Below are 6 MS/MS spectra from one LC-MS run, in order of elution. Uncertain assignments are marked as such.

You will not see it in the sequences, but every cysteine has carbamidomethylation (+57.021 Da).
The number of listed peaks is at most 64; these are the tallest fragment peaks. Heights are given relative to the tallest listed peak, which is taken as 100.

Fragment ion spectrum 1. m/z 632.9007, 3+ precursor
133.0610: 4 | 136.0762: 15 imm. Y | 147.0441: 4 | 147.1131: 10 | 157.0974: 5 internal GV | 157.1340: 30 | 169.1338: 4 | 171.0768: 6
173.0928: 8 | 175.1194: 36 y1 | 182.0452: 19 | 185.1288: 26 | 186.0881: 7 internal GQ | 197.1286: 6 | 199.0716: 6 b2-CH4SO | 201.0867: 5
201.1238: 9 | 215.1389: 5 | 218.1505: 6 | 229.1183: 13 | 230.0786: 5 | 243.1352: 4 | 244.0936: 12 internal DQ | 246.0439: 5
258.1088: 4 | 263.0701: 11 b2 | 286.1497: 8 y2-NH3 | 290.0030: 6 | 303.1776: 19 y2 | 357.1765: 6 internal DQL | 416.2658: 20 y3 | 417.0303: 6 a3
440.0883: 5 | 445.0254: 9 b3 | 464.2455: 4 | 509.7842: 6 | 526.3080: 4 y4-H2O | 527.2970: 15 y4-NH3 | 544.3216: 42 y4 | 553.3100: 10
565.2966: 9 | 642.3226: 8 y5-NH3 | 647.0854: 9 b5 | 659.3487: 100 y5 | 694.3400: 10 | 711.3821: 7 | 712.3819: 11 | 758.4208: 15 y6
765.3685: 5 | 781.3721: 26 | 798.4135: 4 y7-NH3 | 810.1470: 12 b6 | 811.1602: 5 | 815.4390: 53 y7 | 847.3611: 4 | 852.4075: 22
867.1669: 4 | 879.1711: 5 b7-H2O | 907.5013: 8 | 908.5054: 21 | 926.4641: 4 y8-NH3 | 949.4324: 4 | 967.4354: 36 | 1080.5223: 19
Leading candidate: DM[Oxidation]ESDYSGQGVDQLQR with an iron(III) ion in place of three protons (+52.911 Da); the site is not settled
Probability: 0.90
Other candidates: none found
Protein match: Thymidylate synthase (TYMS, P04818)

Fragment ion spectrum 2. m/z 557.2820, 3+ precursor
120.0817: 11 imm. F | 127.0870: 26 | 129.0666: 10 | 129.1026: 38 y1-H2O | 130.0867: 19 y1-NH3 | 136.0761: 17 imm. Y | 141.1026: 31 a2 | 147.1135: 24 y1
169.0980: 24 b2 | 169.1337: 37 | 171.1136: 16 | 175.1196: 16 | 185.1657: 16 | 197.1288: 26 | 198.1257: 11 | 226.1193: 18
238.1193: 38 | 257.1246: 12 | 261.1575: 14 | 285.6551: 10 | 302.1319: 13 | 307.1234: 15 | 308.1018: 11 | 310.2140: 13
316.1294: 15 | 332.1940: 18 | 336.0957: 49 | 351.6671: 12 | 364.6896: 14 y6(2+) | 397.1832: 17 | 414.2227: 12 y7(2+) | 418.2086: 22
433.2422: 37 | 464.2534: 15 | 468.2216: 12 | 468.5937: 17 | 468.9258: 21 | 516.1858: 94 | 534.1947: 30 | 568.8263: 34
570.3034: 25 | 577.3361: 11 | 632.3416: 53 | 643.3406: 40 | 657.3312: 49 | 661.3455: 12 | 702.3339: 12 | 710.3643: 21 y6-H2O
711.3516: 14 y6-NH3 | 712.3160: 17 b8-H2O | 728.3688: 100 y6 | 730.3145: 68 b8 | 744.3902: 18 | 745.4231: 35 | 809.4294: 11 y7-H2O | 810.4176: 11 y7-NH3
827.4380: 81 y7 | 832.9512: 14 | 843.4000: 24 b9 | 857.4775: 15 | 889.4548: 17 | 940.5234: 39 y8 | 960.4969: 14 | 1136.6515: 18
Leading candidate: PAFNGGGEIVGYFVDK
Probability: 0.75
Other candidates: another sequence or form (0.25)

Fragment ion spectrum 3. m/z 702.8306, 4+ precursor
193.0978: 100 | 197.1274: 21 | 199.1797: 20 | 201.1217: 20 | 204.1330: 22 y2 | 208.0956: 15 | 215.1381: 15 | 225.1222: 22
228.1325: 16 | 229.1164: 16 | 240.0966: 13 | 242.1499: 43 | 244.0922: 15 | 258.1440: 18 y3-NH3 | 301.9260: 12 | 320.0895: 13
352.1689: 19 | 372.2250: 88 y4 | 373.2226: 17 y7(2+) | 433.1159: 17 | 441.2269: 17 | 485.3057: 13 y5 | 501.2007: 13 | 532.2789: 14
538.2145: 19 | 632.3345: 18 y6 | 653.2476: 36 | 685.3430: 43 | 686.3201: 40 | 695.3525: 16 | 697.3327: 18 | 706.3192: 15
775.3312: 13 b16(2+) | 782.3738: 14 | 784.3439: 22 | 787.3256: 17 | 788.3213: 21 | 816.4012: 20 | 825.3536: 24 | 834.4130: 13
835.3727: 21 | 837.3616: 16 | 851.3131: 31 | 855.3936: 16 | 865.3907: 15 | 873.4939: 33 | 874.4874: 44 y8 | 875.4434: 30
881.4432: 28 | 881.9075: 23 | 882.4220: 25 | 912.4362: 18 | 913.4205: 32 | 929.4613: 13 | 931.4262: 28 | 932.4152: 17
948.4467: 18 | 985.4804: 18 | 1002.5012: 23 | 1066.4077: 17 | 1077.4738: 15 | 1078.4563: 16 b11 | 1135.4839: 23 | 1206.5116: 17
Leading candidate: GGPPGQFHDNANGGQN[Deamidated]GTVQEIM[Oxidation]IPAGK
Probability: 0.35
Other candidates: GGPPGQFHDNAN[Deamidated]GGQNGTVQEIM[Oxidation]IPAGK (0.35); another sequence or form (0.30)

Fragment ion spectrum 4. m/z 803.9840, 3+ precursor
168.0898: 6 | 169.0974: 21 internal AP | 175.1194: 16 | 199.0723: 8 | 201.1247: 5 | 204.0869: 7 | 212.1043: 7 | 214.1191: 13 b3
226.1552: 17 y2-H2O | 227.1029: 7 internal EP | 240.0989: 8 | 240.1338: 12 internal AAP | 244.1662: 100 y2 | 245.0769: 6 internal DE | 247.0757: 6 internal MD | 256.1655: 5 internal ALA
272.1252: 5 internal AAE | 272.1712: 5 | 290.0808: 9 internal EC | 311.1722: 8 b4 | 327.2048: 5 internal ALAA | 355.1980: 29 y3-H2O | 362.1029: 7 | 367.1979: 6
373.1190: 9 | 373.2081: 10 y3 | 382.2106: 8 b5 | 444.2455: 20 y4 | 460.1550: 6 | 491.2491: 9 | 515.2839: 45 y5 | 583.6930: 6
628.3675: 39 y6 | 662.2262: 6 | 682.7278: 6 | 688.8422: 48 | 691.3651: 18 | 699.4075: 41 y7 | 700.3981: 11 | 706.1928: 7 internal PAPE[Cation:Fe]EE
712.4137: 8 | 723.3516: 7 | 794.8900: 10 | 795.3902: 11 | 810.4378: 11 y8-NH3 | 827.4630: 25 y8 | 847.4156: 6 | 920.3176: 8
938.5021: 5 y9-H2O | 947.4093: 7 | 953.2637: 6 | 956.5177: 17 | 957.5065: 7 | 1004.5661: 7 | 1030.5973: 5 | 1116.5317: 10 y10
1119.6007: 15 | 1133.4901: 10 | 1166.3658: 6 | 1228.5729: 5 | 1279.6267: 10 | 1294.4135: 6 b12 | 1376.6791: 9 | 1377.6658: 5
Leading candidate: AAAPAPEEEMDECEQALAAEPK, carrying an iron(III) ion in place of three protons (+52.911 Da) at an undetermined site
Probability: 0.90
Other candidates: none found
Protein match: Elongation factor 1-gamma (EEF1G, P26641)

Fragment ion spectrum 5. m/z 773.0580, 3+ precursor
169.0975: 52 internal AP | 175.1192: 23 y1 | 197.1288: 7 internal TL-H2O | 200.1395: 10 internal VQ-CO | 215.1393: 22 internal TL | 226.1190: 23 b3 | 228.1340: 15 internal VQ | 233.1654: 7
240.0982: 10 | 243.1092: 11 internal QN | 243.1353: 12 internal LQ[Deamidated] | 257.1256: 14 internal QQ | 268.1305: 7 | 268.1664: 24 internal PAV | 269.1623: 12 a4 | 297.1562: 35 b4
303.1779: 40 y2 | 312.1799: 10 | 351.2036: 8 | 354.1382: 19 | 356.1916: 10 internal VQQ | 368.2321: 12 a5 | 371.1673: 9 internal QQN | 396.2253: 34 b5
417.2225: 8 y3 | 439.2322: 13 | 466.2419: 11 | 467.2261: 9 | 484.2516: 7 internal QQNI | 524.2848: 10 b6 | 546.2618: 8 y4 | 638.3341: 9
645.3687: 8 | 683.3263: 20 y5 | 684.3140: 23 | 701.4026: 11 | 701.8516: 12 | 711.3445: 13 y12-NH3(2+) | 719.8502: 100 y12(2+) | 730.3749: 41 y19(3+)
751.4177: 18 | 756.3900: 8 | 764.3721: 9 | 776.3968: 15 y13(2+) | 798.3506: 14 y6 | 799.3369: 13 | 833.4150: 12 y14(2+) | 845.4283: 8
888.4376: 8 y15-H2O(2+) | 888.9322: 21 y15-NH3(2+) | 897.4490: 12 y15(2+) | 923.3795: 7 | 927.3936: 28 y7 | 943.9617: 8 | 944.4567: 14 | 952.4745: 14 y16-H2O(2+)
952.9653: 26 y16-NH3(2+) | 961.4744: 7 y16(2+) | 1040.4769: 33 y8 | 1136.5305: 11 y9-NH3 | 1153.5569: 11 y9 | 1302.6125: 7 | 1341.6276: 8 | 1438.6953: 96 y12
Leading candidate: GAPAVQQNIPSTLLQ[Deamidated]DHENQR
Probability: 0.95
Other candidates: none found
Modifications: deamidation on Q15 | Protein match: Actin nucleation-promoting factor WAS (WAS, P42768)

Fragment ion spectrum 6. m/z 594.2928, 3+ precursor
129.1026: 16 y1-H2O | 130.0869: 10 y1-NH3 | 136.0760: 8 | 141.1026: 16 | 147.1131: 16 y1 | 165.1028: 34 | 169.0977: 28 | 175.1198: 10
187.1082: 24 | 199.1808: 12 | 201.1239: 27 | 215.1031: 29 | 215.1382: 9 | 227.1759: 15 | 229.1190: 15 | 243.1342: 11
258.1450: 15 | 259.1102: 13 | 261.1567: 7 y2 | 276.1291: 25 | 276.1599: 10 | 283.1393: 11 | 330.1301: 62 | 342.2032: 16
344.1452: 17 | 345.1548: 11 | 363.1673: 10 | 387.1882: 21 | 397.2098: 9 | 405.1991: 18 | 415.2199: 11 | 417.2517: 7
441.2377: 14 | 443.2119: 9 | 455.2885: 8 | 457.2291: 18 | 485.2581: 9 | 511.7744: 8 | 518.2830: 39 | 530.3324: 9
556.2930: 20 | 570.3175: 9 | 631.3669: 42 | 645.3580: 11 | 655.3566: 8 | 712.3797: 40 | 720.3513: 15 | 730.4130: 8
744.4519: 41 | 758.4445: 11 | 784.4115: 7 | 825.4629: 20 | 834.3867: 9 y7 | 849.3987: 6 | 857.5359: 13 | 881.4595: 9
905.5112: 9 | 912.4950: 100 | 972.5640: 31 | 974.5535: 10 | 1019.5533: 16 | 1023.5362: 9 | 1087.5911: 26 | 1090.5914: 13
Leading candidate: M[Oxidation]GSSLVIEISEEEVNK with an M+1 precursor
Probability: 0.35
Other candidates: IFIMKCSQCHTVEK (0.15); another sequence or form (0.50)
The fragments do not clearly separate these candidates.

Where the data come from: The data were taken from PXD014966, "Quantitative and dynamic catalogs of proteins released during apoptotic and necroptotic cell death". The sample originates from Homo sapiens. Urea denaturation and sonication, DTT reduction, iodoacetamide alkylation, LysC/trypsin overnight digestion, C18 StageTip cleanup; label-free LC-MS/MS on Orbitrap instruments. The sample: time: 7 h; method: label-free. The peptides result from digestion with trypsin. Peptide fragmentation: HCD.